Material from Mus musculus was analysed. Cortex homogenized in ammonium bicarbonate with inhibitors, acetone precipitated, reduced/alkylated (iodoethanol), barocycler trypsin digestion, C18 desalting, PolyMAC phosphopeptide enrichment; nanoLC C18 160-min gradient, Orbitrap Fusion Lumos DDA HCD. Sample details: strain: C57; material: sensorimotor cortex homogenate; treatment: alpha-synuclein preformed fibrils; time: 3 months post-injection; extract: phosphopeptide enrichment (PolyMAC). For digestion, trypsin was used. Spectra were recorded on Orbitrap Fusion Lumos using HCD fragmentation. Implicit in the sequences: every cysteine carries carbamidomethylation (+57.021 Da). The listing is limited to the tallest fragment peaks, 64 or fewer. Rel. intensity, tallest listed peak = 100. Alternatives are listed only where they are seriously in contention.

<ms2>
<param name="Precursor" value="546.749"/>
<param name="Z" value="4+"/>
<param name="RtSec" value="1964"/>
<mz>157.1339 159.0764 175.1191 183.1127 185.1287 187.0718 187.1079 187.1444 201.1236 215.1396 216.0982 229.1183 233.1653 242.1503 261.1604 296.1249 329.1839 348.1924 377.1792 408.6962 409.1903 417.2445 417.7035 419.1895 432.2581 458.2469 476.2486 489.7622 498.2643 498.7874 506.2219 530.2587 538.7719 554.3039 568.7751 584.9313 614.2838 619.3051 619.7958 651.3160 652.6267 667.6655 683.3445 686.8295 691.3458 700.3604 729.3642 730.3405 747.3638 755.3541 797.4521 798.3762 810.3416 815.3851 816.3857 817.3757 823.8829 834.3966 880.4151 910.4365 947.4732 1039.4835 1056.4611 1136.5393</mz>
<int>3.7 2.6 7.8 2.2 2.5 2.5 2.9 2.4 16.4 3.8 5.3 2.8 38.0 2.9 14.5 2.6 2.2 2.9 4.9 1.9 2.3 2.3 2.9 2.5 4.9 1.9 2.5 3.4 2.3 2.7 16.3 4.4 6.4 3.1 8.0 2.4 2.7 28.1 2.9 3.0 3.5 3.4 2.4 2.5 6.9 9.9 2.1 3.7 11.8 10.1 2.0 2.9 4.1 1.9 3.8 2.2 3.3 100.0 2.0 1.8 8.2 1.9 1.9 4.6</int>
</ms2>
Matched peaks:
- 175.12: y1
- 201.12: a2
- 229.12: b2
- 417.24: y3
- 554.30: y4
- 614.28: y15+++
- 652.63: y16+++
- 683.34: y5
- 798.38: y6
- 910.44: b8-H2O
- 1056.46: y8
Best hit: DLDAQEKQAEEEDEHLER (90%)
Formula: C88H138N26O39
Monoisotopic mass: 2182.9614 Da
Protein: EH domain-binding protein 1 (Ehbp1, Q69ZW3)
Stretches of unproven order: D1-L2, A4-E10, L16-E17